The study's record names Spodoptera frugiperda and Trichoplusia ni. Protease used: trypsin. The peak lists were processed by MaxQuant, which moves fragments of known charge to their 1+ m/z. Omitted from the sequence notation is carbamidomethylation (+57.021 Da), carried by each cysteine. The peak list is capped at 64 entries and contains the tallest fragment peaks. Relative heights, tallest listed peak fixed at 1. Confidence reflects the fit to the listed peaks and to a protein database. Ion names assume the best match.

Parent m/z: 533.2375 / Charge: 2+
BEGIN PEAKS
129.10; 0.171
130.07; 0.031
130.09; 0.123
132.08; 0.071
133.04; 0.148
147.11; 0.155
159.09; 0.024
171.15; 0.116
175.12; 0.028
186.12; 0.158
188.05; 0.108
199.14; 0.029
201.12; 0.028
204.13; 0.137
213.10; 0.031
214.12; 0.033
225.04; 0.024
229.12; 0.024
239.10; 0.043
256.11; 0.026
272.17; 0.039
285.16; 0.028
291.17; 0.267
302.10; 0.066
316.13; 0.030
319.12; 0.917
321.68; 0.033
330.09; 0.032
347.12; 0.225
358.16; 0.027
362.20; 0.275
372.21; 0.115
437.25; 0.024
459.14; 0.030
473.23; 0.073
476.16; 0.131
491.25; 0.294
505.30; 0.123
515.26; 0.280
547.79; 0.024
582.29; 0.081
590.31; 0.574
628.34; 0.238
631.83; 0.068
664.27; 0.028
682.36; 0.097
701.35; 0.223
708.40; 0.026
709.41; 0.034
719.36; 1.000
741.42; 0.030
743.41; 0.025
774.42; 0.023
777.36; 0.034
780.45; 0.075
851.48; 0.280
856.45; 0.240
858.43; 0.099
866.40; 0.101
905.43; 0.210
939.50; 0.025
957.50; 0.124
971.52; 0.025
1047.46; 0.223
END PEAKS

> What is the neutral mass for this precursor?
It is 1064.460 Da, since (m/z − 1.00728) × 2 gives that value.

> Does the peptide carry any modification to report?
No, none.

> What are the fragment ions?
m/z 147.11: y1 +K
m/z 204.13: y2 +G
m/z 291.17: y3 +S
m/z 362.20: y4 +A
m/z 491.25: y5 +E
m/z 590.31: y6 +V
m/z 719.36: y7 +E
m/z 905.43: y8 +W
m/z 347.12: b2 +CW
m/z 476.16: b3 +E
m/z 129.10: y1-18
m/z 130.09: y1-17
m/z 186.12: y2-18
m/z 473.23: y5-18
m/z 701.35: y7-18
m/z 133.04: a1
m/z 319.12: a2
m/z 201.12: EV-28 internal
m/z 229.12: EV internal
m/z 316.13: WE internal
m/z 358.16: EVE internal
m/z 159.09: imm(W)

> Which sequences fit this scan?
#1 CWEVEASGK, 99%